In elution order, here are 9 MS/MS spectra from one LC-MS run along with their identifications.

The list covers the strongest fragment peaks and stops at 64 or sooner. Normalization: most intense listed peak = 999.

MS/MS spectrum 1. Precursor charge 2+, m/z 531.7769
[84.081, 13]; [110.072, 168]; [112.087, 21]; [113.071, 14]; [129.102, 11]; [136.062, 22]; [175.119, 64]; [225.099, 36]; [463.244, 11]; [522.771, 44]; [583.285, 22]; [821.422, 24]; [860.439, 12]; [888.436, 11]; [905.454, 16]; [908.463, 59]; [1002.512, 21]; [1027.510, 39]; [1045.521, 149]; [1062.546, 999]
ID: HSVRAYSSR
Confidence: 99%
Molecular formula: C44H71N17O14
Monoisotopic mass: 1061.5366 Da
Precursor error: +2.5 ppm
Precursor neutral mass: 1061.539 Da
Explained peaks: 175.12 y1, 583.29 y5, 463.24 y8^2, 225.10 b2, 888.44 b8, 821.42 y7-NH3, 908.46 y8-NH3, 860.44 a8, 522.77 parent-H2O^2, 1062.55 parent, 110.07 imm(H), 112.09 imm(R-NH3)

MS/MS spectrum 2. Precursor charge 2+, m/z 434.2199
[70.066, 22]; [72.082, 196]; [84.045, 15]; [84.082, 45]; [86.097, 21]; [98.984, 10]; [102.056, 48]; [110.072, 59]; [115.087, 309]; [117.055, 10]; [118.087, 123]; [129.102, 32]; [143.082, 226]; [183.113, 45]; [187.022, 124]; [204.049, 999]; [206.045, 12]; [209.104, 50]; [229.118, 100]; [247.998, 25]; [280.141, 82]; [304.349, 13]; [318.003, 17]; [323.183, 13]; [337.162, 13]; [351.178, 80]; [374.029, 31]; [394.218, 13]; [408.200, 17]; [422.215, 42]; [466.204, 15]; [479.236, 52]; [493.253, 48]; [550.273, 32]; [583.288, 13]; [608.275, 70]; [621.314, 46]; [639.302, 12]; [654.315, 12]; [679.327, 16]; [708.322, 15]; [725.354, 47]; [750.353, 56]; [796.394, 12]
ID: AAAAHAQEV
Confidence: 99%
Molecular formula: C36H58N12O13
Monoisotopic mass: 866.4246 Da
Precursor error: +0.7 ppm
Precursor neutral mass: 866.425 Da
Explained peaks: 118.09 y1, 583.29 y5, 654.32 y6, 725.35 y7, 796.39 y8, 143.08 b2, 422.22 b5, 493.25 b6, 621.31 b7, 750.35 b8, 229.12 y2-H2O, 708.32 y7-NH3, 115.09 a2, 394.22 a5, 209.10 internal AH, 280.14 internal AAH, 337.16 internal HAQ, 351.18 internal AAAH, 408.20 internal AHAQ, 466.20 internal HAQE, 72.08 imm(V), 84.05 imm(E-H2O), 102.06 imm(E), 110.07 imm(H)

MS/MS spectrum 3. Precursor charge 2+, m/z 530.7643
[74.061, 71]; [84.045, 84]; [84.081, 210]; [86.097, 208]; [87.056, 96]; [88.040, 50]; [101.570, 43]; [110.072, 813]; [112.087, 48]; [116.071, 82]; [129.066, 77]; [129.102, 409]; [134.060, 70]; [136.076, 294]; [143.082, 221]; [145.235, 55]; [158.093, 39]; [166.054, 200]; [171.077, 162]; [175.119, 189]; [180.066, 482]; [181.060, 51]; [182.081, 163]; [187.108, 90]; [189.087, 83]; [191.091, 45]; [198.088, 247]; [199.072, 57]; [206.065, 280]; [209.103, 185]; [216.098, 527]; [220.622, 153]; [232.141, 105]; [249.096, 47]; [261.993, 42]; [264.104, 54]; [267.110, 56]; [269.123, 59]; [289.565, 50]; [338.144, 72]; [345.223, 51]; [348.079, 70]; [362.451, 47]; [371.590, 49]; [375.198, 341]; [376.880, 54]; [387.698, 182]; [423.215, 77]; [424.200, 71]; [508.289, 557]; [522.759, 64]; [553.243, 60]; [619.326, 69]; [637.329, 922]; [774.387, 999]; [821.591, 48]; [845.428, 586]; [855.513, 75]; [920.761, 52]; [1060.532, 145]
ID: NTAHEYLGR
Confidence: 99%
Molecular formula: C45H69N15O15
Monoisotopic mass: 1059.5098 Da
Precursor error: +4.0 ppm
Precursor neutral mass: 1059.514 Da
Explained peaks: 175.12 y1, 232.14 y2, 345.22 y3, 508.29 y4, 637.33 y5, 774.39 y6, 387.70 y6^2, 845.43 y7, 423.22 y7^2, 216.10 b2, 424.20 b4, 553.24 b5, 158.09 y1-NH3, 619.33 y5-H2O, 198.09 b2-H2O, 199.07 b2-NH3, 269.12 b3-H2O, 87.06 a1, 209.10 internal AH, 267.11 internal HE, 338.14 internal AHE, 74.06 imm(T), 84.05 imm(E-H2O), 86.10 imm(L/I), 110.07 imm(H), 112.09 imm(R-NH3), 136.08 imm(Y)

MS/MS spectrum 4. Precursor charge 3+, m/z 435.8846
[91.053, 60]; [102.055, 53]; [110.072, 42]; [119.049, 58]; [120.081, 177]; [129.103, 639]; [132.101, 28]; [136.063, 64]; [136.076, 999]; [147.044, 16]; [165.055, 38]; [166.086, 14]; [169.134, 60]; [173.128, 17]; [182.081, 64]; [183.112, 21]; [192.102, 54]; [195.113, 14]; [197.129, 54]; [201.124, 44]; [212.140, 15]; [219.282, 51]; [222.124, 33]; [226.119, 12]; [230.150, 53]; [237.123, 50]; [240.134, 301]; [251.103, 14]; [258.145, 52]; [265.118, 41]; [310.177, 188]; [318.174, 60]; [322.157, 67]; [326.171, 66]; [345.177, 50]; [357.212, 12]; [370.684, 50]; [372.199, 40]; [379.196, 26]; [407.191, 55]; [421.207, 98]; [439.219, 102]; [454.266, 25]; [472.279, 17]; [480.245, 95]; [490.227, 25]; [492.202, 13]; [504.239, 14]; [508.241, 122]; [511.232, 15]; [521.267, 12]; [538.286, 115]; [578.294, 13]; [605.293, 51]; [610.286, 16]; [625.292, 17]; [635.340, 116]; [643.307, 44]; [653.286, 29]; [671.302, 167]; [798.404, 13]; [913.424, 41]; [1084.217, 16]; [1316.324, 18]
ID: YTKDYPVEKY
Confidence: 99%
Molecular formula: C62H88N12O19
Monoisotopic mass: 1304.6289 Da
Precursor error: +2.4 ppm
Precursor neutral mass: 1304.632 Da
Explained peaks: 182.08 y1, 310.18 y2, 439.22 y3, 538.29 y4, 635.34 y5, 318.17 y5^2, 798.40 y6, 913.42 y7, 521.27 y8^2, 265.12 b2, 508.24 b4, 671.30 b5, 421.21 y3-H2O, 490.23 b4-H2O, 237.12 a2, 480.25 a4, 643.31 a5, 169.13 internal PV-CO, 197.13 internal PV, 212.14 internal TK-H2O, 230.15 internal TK, 240.13 internal EK-H2O, 258.15 internal EK, 326.17 internal PVE, 345.18 internal TKD, 357.21 internal VEK, 407.19 internal KDY, 454.27 internal PVEK, 102.06 imm(E), 136.08 imm(Y)

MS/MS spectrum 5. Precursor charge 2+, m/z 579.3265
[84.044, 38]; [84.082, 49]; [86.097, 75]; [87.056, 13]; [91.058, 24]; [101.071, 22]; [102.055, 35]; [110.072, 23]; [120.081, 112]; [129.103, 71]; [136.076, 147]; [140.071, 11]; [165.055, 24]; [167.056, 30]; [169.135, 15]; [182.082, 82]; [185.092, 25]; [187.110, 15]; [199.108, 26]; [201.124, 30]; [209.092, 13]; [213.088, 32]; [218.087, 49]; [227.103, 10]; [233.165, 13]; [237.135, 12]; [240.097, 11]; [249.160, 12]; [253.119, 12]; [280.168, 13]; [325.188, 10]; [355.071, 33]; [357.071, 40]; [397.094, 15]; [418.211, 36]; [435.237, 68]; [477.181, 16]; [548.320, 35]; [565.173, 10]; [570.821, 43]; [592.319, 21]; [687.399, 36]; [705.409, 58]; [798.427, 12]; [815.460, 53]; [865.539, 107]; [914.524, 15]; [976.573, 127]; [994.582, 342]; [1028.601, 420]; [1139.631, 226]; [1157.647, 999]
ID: EPVQRIPRY
Confidence: 99%
Molecular formula: C52H84N16O14
Monoisotopic mass: 1156.6353 Da
Precursor error: +2.7 ppm
Precursor neutral mass: 1156.638 Da
Explained peaks: 182.08 y1, 435.24 y3, 548.32 y4, 1028.60 y8, 227.10 b2, 976.57 b8, 418.21 y3-NH3, 687.40 y5-NH3, 815.46 y6-NH3, 914.52 y7-NH3, 209.09 b2-H2O, 592.32 b5-H2O, 705.41 b6-H2O, 102.06 a1, 199.11 a2, 1157.65 parent, 325.19 internal PVQ, 84.04 imm(E-H2O), 86.10 imm(L/I), 101.07 imm(Q), 136.08 imm(Y)

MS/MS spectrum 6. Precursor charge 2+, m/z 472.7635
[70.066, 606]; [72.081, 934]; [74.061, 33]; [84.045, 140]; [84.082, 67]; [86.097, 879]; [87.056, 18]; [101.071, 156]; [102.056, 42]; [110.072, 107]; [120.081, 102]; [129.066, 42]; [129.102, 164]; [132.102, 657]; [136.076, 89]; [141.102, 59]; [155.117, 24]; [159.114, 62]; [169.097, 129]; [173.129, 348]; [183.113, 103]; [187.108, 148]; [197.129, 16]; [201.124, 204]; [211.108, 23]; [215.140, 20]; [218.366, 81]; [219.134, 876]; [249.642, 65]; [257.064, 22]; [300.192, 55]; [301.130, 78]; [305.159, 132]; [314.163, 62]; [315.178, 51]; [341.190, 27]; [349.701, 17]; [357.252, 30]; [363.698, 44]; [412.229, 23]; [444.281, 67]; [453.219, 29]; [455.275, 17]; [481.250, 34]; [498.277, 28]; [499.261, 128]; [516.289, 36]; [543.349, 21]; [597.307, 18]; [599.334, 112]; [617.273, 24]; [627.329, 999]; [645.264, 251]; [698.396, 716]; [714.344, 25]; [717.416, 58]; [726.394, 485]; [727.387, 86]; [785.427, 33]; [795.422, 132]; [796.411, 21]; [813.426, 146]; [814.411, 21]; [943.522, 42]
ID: SRAPSQVSI
Confidence: 99%
Molecular formula: C39H69N13O14
Monoisotopic mass: 943.5087 Da
Precursor error: +4.0 ppm
Precursor neutral mass: 943.512 Da
Explained peaks: 132.10 y1, 219.13 y2, 315.18 b3, 412.23 b4, 499.26 b5, 627.33 b6, 314.16 b6^2, 726.39 b7, 363.70 b7^2, 813.43 b8, 201.12 y2-H2O, 300.19 y3-H2O, 481.25 b5-H2O, 305.16 b6-H2O^2, 795.42 b8-H2O, 698.40 a7, 785.43 a8, 141.10 internal AP-CO, 159.11 internal VS-CO, 169.10 internal AP, 187.11 internal VS, 70.07 imm(P), 72.08 imm(V), 84.05 imm(Q-NH3), 86.10 imm(L/I), 101.07 imm(Q)

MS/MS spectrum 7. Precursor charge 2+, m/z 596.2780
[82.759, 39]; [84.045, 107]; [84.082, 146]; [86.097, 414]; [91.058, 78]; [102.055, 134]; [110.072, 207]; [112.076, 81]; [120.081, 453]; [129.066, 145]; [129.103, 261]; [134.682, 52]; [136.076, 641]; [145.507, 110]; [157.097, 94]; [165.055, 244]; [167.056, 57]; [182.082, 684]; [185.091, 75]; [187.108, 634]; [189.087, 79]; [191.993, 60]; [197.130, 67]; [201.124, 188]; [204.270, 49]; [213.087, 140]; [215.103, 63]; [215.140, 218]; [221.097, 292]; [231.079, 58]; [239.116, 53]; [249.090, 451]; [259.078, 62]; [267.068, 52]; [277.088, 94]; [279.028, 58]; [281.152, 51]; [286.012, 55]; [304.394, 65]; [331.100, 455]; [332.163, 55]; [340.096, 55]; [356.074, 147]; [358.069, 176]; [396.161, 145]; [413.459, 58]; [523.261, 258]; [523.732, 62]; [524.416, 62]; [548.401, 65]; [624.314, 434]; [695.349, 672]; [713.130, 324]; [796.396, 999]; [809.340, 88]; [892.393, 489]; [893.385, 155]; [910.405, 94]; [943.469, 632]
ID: M[Oxidation]TFTATGQRY
Confidence: 99%
Molecular formula: C51H78N14O17S
Monoisotopic mass: 1190.5390 Da
Precursor error: +2.0 ppm
Precursor neutral mass: 1190.541 Da
Explained peaks: 182.08 y1, 523.26 y4, 624.31 y5, 695.35 y6, 796.40 y7, 943.47 y8, 249.09 b2, 396.16 b3, 185.09 b2-CH4SO, 231.08 b2-H2O, 332.16 b3-CH4SO, 221.10 a2, 84.05 imm(Q-NH3), 120.08 imm(F), 136.08 imm(Y)

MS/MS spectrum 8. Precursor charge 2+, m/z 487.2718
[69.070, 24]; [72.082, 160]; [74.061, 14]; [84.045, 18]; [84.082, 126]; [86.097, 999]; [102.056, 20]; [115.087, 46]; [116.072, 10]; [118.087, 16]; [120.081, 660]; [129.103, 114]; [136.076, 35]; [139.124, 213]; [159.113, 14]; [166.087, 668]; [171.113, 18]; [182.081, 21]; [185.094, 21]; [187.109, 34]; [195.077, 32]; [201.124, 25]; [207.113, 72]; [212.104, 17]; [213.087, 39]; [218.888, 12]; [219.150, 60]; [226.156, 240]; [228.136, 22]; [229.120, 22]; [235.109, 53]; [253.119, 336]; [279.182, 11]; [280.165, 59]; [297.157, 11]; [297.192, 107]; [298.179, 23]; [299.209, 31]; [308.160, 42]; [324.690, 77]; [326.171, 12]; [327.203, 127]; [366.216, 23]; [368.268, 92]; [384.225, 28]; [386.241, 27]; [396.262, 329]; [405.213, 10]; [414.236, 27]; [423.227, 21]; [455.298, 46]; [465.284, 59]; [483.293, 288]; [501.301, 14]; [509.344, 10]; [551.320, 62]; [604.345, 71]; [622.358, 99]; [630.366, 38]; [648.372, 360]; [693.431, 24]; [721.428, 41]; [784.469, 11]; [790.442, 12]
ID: LPDPKGLSF
Confidence: 95%
Molecular formula: C46H72N10O13
Monoisotopic mass: 972.5280 Da
Precursor error: +1.0 ppm
Precursor neutral mass: 972.529 Da
Explained peaks: 166.09 y1, 253.12 y2, 648.37 y6, 324.69 y6^2, 326.17 b3, 423.23 b4, 551.32 b5, 721.43 b7, 235.11 y2-H2O, 630.37 y6-H2O, 308.16 b3-H2O, 405.21 b4-H2O, 790.44 b8-H2O, 298.18 a3, 693.43 a7, 171.11 internal GL, 185.09 internal PD-CO, 201.12 internal LS, 213.09 internal PD, 226.16 internal PK, 299.21 internal KGL, 386.24 internal KGLS, 396.26 internal PKGL, 483.29 internal PKGLS, 84.08 imm(K-NH3), 86.10 imm(L/I), 120.08 imm(F)

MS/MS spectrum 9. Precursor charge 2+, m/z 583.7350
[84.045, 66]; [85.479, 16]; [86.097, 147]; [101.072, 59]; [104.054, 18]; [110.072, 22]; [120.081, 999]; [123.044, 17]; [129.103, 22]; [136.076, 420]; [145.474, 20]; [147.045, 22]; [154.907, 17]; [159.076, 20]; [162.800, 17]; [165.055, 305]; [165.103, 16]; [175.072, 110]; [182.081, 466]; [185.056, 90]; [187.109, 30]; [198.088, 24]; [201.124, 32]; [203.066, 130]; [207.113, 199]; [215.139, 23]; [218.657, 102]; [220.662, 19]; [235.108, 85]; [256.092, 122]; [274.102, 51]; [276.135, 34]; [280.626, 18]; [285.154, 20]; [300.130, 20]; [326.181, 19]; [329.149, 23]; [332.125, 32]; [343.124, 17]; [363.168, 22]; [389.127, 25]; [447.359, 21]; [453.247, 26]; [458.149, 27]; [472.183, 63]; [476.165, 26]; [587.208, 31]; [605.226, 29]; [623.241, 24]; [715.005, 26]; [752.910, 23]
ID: DSADSFQSFY
Confidence: 99%
Molecular formula: C52H67N11O20
Monoisotopic mass: 1165.4564 Da
Precursor error: -0.8 ppm
Precursor neutral mass: 1165.455 Da
Explained peaks: 182.08 y1, 329.15 y2, 203.07 b2, 274.10 b3, 389.13 b4, 476.17 b5, 623.24 b6, 185.06 b2-H2O, 256.09 b3-H2O, 458.15 b5-H2O, 605.23 b6-H2O, 175.07 a2, 159.08 internal SA, 207.11 internal SF-CO, 235.11 internal SF, 276.14 internal FQ, 363.17 internal SFQ, 84.05 imm(Q-NH3), 101.07 imm(Q), 120.08 imm(F), 136.08 imm(Y)

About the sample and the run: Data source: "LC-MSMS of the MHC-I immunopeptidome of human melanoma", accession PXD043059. The sample was prepared from Homo sapiens. Conditions of this sample: extract: MHC class I immunoprecipitated peptides. The peptides under study were measured in the absence of a protease digestion step. The instrument was orbitrap.